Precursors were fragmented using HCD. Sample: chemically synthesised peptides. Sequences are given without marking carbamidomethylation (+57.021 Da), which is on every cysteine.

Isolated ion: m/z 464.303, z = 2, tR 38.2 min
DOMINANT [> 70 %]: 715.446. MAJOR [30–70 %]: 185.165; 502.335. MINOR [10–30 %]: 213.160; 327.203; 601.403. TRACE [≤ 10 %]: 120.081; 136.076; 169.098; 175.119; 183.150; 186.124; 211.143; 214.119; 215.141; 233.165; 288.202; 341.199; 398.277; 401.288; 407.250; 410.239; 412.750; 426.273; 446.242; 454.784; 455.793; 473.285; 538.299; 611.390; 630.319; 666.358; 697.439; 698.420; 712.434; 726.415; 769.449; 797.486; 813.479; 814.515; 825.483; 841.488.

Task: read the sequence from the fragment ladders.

The neutral mass is 926.591 Da for the 2+ precursor at m/z 464.303.

y series, C-terminal residue first, counted from water plus a proton (19.018):
y1 175.119: +156.101 = R
y2 288.202: +113.083 = L/I
y3 401.288: +113.086 = L/I
y4 502.335: +101.047 = T
y5 601.403: +99.068 = V
y6 715.446: +114.043 = N
y7 814.515: +99.069 = V
Beyond the last y ion, up to the whole peptide (MH+): 113.08 = L/I

Beginning at a proton (1.007), read the b ions from the N-terminus:
b2 213.160: +212.153 = a mass that would fit L/I + V
b3 327.203: +114.043 = N
b4 426.273: +99.070 = V

The matched peptide is LVNVTLIR, calculated mass 926.591 Da. Telling L from I takes more than these masses.

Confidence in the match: 0.99
Identified fragments:
715.446 → y6
185.165 → a2
502.335 → y4
213.160 → b2
601.403 → y5
327.203 → b3
814.515 → y7
698.420 → y6-NH3
401.288 → y3
186.124 → int VN-CO
214.119 → int VN
175.119 → y1
288.202 → y2
398.277 → a4
426.273 → b4
797.486 → y7-NH3
697.439 → y6-H2O
455.793 → prec-NH3++
215.141 → int TL